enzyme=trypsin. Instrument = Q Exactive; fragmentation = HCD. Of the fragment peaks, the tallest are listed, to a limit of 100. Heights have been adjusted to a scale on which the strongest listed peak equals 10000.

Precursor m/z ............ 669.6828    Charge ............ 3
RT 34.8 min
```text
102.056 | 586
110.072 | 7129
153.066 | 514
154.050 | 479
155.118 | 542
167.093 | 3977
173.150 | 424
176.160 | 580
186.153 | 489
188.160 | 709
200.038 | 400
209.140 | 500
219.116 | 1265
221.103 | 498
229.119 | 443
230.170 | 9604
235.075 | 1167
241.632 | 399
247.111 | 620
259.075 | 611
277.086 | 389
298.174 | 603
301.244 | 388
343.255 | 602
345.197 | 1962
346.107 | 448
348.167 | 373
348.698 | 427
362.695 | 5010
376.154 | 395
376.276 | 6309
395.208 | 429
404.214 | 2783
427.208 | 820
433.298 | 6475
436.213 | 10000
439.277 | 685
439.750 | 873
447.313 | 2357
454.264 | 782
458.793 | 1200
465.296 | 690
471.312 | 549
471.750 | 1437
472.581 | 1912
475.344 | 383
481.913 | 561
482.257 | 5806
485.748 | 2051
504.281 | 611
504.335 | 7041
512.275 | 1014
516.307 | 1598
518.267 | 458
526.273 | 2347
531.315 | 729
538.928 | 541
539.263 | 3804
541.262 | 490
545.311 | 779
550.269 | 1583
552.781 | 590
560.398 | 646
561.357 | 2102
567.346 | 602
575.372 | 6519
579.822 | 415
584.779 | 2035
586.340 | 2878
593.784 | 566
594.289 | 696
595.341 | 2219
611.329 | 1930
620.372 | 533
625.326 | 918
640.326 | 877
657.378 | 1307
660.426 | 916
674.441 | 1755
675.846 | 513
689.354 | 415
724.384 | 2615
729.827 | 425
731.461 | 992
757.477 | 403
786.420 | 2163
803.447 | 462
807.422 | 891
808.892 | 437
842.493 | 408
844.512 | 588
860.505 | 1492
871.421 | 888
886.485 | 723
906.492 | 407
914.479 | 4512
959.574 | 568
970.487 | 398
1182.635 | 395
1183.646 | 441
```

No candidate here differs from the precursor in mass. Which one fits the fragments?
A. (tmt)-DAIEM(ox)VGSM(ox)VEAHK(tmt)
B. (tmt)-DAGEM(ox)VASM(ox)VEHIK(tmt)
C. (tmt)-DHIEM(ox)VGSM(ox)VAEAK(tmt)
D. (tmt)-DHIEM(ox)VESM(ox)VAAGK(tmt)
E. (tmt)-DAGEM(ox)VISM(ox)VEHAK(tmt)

D
Matched b and y ions: 2 for A, 2 for B, 13 for C, 18 for D and 3 for E.

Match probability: 0.99
Peaks accounted for:
y1+: 376.276
y2+: 433.298
y3+: 504.335
y4+: 575.372
y5+: 674.441
b1+: 345.197
b2+: 482.257
b2++: 241.632
b3+: 595.341
b3++: 298.174
b4+: 724.384
b4++: 362.695
b5+: 871.421
b5++: 436.213
b6+: 970.487
b6++: 485.748
b7++: 550.269
b8++: 593.784
y6-CH4SO+: 757.477
y7-CH4SO+: 844.512
b5-CH4SO+: 807.422
b5-H2O++: 427.208
b6-CH4SO+: 906.492
b7-H2O++: 541.262
b8-H2O++: 584.779
a2+: 454.264
a3+: 567.346
int M(ox)V-CO: 219.116
int VE: 229.119
int SM(ox): 235.075
int M(ox)V: 247.111
int EM(ox)-H2O: 259.075
int EM(ox): 277.086
int EM(ox)V: 376.154
E immonium: 102.056
H immonium: 110.072
intact tag: 230.170
b8++ isotope: 594.289